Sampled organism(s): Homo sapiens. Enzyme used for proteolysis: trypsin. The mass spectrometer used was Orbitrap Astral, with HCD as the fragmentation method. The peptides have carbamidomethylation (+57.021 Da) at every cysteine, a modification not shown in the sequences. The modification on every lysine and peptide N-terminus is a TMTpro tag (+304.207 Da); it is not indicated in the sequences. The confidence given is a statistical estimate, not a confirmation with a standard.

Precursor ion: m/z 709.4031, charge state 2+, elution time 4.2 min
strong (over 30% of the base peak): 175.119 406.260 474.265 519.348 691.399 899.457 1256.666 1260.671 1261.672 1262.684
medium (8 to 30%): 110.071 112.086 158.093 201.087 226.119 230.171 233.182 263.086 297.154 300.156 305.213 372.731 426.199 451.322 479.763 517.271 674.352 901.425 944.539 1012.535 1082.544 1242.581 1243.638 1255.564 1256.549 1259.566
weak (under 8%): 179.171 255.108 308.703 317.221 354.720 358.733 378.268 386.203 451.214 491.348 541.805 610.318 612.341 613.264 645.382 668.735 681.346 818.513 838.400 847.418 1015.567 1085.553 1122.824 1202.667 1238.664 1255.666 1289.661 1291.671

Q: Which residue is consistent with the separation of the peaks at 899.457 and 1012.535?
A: gap=113.078; residue=leucine or isoleucine (L/I); residue mass=113.084

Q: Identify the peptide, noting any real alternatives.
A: TLPQAEALDR (confidence 99%)

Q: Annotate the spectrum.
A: 175.119: y1, 406.260: b1, 899.457: y8, 519.348: b2, 474.265: y4, 426.199: int(PQAE), 1012.535: y9, 944.539: b6, 158.093: y1-NH3, 305.213: whole tag, 112.086: imm R-NH3, 674.352: y6, 297.154: int(PQA), 300.156: int(ALD), 491.348: a2, 610.318: int(PQAEAL), 386.203: y3-NH3, 1015.567: b7, 378.268: a1

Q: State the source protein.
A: GTP:AMP phosphotransferase AK3, mitochondrial (AK3, Q9UIJ7), residues 95 to 104.

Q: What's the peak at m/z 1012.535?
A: m/z 1012.535 is labelled y9, which refers to the last 9 residues (LPQAEALDR), charge 1+.

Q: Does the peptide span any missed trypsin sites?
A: There are none.

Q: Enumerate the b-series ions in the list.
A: b1, b2, b6 and b7.